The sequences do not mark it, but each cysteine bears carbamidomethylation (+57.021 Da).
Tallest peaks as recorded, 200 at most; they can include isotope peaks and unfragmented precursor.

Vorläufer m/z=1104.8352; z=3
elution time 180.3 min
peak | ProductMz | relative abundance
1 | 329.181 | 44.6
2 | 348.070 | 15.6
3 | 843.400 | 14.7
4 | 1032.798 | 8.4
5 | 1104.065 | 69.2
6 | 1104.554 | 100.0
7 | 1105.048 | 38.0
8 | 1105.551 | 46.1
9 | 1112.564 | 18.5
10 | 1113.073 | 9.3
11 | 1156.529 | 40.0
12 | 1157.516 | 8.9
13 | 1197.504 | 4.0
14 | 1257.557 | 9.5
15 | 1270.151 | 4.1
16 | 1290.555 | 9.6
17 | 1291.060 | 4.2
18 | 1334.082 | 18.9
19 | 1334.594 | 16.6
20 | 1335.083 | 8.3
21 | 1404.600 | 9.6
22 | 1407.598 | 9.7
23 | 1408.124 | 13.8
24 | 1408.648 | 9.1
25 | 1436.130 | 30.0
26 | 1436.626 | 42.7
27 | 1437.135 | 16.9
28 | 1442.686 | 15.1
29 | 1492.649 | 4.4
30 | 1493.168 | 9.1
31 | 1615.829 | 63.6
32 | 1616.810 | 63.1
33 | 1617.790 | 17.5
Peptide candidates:
  SIQLGFSSVMM(ox)DGSLGEDGKTPTDYEYNVR: 0.45
  SIQLGFSSVM(ox)MDGSLGEDGKTPTDYEYNVR: 0.40
Localization is not certain.
Precursor neutral mass: 3311.484 Da
Fragment matches (best match): 329.181 (b3), 1436.626 (y26^2 M+1), 1156.529 (y9), 1436.130 (y26^2), 1334.082 (y24^2), 1437.135 (y26^2 M+2), 1334.594 (y24^2 M+1), 1442.686 (y12), 843.400 (y6), 1407.598 (y25^2), 1290.555 (y23^2), 1257.557 (y10), 1492.649 (y27^2), 1291.060 (y23^2 M+1), 1197.504 (y21^2)

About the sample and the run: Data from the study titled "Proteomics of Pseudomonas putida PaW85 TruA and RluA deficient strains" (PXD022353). Sample from Pseudomonas putida KT2440. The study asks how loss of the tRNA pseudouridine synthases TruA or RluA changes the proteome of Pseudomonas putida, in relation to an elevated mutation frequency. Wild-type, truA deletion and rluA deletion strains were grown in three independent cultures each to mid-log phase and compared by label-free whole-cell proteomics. The sample: strain: PaW85 (KT2440 isogenic); material: whole cells; genotype: truA deletion; medium: M9 glucose + casamino acids; time: mid-log phase. Protease used: trypsin. The peptides were measured on LTQ Orbitrap XL.